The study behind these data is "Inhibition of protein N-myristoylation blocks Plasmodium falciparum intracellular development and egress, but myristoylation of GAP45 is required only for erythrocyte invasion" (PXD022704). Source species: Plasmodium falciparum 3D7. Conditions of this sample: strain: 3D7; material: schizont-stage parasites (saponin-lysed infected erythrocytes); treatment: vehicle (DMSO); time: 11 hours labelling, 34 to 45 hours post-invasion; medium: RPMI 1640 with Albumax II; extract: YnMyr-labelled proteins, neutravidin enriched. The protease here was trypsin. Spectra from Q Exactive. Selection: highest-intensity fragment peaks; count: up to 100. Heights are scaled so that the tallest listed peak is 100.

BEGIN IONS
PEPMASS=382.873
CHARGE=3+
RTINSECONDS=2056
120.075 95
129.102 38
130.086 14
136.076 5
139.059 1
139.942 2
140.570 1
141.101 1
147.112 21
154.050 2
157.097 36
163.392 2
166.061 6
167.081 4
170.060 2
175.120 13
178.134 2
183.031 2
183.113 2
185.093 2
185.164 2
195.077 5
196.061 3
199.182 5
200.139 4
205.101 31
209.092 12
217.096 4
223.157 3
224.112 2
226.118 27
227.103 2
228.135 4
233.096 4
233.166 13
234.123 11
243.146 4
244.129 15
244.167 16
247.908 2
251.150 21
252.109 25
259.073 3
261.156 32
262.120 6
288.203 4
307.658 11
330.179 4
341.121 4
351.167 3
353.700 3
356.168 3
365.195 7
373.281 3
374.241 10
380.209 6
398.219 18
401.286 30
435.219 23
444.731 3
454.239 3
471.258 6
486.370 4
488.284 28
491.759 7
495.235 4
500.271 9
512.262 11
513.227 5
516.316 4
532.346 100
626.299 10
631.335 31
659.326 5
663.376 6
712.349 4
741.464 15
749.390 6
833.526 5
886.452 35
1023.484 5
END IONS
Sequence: FIHNFNINK 0.99
PTMs: none
Elemental formula: C54H79N15O13
Bonds covered: 8 of 8
From protein: Phosphoinositide phosphatase SAC1 (PF3D7_1354200, Q8IDF9)
Precursor neutral mass: 1145.597 Da
Peaks accounted for:
129.102 y1-18
886.452 b7
261.156 b2
631.335 a5
488.284 y4
435.219 b7-17^2+
147.112 y1
398.219 b3
244.129 y2-17
130.086 y1-17
233.166 a2
512.262 b4
374.241 y3
500.271 y8^2+
365.195 int IHN
491.759 y8-17^2+
749.390 y6
380.209 b3-18
471.258 y4-17
659.326 b5
495.235 b4-17
243.146 b2-18